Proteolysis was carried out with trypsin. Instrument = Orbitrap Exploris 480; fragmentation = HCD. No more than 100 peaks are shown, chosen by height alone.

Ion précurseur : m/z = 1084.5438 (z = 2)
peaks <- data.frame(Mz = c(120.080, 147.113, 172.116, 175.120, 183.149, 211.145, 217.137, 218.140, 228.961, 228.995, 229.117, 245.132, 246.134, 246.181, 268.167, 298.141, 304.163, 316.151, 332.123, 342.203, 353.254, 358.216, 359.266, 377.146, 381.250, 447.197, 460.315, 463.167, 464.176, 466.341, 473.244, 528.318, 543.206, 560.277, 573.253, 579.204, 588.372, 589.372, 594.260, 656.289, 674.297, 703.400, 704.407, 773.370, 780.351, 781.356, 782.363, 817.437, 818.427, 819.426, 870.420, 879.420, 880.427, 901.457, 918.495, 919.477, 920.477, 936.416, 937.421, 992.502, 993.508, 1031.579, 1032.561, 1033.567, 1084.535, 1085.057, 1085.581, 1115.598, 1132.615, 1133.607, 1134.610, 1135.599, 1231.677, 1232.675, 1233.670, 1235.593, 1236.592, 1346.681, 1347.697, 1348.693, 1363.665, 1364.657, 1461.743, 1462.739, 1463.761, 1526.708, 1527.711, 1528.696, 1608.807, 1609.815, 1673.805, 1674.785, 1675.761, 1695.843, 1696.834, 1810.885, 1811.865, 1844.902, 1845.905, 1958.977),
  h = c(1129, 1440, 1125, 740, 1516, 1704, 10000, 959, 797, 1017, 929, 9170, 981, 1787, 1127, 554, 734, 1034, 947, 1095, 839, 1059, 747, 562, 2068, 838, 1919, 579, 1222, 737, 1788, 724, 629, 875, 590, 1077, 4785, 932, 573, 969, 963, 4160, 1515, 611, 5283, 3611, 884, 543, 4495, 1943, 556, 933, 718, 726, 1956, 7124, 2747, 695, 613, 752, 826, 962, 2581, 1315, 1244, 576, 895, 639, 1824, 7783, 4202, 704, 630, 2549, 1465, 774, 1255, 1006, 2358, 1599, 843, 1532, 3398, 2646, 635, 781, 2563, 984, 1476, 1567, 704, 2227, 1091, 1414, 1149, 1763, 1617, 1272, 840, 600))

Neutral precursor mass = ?
2167.073 Da [(m/z − 1.00728) × 2].

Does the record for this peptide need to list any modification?
Yes, the following: deamidation on N13.

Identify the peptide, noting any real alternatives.
MLIDSFNDVTITN[Deamidated]DGATIVK
Confidence: very strong, 99%

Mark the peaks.
147.11 y1, 246.18 y2, 359.27 y3, 460.32 y4, 588.37 y6, 703.40 y7, 818.43 y8, 919.48 y9, 1032.56 y10, 1133.61 y11, 1232.68 y12, 1347.70 y13, 1461.74 y14, 1608.81 y15, 1695.84 y16, 1810.89 y17, 245.13 b2, 358.22 b3, 473.24 b4, 560.28 b5, 936.42 b8, 901.46 y9-H2O, 1115.60 y11-H2O, 217.14 a2, 229.12 int. ID, 298.14 int. IDS-H2O, 316.15 int. IDS, 342.20 int. LID, 377.15 int. FND, 464.18 int. DSFN, 120.08 imm F, 218.14 a2 isotope, 246.13 b2 isotope, 589.37 y6 isotope, 704.41 y7 isotope, 819.43 y8 isotope, 920.48 y9 isotope, 937.42 b8 isotope, 1033.57 y10 isotope, 1134.61 y11 isotope, 1233.67 y12 isotope, 1348.69 y13 isotope, 1462.74 y14 isotope, 1609.82 y15 isotope, 1696.83 y16 isotope

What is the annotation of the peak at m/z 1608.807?
mz=1608.807; ion=y15; description=the last 15 residues (FNDVTITNDGATIVK), charge 1+